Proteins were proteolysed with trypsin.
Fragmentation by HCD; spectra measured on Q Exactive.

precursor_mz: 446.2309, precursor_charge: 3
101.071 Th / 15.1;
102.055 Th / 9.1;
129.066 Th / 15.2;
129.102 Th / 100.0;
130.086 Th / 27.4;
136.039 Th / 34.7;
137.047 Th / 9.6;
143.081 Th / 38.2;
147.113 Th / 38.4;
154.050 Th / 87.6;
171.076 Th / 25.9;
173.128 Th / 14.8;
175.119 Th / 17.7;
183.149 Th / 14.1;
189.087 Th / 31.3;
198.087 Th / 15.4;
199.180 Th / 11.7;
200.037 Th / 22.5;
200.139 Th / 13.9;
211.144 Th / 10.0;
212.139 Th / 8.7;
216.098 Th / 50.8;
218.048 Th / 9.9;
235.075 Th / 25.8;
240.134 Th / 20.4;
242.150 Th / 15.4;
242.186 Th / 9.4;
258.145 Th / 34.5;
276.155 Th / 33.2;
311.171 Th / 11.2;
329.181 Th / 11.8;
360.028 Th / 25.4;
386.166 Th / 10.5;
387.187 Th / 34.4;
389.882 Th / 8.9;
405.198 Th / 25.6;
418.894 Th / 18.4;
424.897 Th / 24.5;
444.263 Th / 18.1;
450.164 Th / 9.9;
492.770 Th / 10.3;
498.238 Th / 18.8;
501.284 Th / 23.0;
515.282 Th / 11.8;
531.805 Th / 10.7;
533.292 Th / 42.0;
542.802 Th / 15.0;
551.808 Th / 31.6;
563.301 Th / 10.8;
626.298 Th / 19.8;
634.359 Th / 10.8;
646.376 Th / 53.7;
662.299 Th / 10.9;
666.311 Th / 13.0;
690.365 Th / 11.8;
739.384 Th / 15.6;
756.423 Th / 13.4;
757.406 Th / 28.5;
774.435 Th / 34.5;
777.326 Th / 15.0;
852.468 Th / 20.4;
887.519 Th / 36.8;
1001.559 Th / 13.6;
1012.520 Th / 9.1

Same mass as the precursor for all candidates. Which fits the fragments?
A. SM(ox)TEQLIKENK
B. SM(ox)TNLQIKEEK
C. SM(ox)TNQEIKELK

Answer: B (SM(ox)TNLQIKEEK).

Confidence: 99%
Peak labels:
147.113: y1
276.155: y2
405.198: y3
533.292: y4
646.376: y5
774.435: y6
887.519: y7
444.263: y7^2+
1001.559: y8
501.284: y8^2+
551.808: y9^2+
235.075: b2
450.164: b4
129.102: y1-H2O
130.086: y1-NH3
258.145: y2-H2O
387.187: y3-H2O
515.282: y4-H2O
756.423: y6-H2O
757.406: y6-NH3
492.770: y8-NH3^2+
542.802: y9-H2O^2+
171.076: b2-CH4SO
386.166: b4-CH4SO
424.897: precursor-CH4SO^3+
311.171: internal-TNL-H2O
329.181: internal-TNL
101.071: imm(Q)
102.055: imm(E)